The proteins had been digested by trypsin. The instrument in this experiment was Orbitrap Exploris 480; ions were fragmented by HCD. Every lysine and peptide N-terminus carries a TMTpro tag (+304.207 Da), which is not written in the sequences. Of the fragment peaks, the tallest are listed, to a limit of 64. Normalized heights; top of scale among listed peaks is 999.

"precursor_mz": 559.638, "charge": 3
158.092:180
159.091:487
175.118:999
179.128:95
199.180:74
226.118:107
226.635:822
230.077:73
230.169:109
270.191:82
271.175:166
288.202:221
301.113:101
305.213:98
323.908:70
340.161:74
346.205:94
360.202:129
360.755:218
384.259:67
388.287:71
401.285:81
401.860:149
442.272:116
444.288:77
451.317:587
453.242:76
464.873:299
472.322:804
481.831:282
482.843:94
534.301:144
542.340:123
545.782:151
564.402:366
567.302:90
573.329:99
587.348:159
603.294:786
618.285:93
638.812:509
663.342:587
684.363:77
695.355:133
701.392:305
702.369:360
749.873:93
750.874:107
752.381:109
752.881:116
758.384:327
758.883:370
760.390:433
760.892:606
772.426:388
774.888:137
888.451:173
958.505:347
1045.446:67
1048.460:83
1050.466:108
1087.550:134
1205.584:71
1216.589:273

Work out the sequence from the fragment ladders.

The precursor m/z of 559.638 at charge 3+ translates to a neutral mass of 1675.892 Da.

Stepping through the y ions from the C-terminus, beginning from water plus a proton (19.018):
y1 175.118: +156.100 = R
y2 288.202: +113.084 = L/I
y3 401.285: +113.083 = L/I
y4 472.322: +71.037 = A
y5 587.348: +115.026 = D
y6 701.392: +114.044 = N
y7 772.426: +71.034 = A
y8 958.505: +186.079 = W
y9 1087.550: +129.045 = E
y10 1216.589: +129.039 = E
The last y ion falls 460.31 short of MH+, which corresponds to R with the terminal +304.21

The peptide comes out as REEWANDALLR, calculated mass 1675.897 Da. The masses do not tell L from I, so that choice is not read from the ladders.

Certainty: very high
Peak assignments: 175.12 y1, 472.32 y4, 603.29 b7 2+, 638.81 b8 2+, 159.09 imm. W, 772.43 y7, 702.37 b3-NH3, 958.51 y8, 701.39 y6, 1216.59 y10, 288.20 y2, 158.09 y1-NH3, 888.45 b4-NH3, 271.18 y2-NH3, 587.35 y5, 545.78 b6 2+, 1087.55 y9, 695.36 b9 2+, 360.20 b3 2+, 301.11 int AND, 573.33 b2-NH3, 305.21 whole tag, 270.19 y2-H2O, 401.29 y3, 684.36 y6-NH3, 453.24 b4 2+, 230.08 int ND, 1205.58 b7, 384.26 y3-NH3